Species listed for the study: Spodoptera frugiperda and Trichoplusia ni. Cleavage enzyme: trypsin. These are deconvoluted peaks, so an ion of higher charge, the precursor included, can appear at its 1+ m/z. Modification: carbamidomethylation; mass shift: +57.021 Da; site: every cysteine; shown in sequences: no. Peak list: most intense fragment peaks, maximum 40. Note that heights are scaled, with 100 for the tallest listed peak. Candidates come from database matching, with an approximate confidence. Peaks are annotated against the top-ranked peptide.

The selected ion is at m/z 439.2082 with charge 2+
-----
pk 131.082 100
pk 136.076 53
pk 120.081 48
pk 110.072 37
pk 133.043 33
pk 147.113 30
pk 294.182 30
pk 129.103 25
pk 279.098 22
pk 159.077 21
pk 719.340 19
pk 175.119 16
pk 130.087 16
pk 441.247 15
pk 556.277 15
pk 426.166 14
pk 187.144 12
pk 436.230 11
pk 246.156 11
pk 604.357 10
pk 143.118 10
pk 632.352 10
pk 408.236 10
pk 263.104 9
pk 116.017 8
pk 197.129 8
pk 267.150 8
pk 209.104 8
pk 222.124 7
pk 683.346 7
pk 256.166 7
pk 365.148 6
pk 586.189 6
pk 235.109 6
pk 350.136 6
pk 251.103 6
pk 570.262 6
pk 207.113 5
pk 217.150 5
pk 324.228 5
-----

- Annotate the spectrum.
  * 120.081 = Imm-F
* 129.103 = y1-H2O+
* 130.087 = y1-NH3+
* 131.082 = a2+
* 136.076 = Imm-Y
* 147.113 = y1+
* 159.077 = b2+
* 207.113 = int(AY-CO)
* 235.109 = int(AY)
* 251.103 = int(YD-CO)
* 263.104 = int(DF)
* 279.098 = int(YD)
* 294.182 = y2+
* 350.136 = int(AYD)
* 426.166 = int(YDF)
* 441.247 = y3+
* 556.277 = y4+
* 719.340 = y5+

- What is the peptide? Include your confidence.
  SAYDFFK (99%)

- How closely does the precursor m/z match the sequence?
  Computed m/z 439.2082, giving +0.1 ppm error.

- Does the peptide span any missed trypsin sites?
  None present.

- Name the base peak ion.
  The peak at m/z 131.082 is assigned to a2+, which represents the first 2 residues (SA), charge 1+, minus CO.

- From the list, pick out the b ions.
  b2.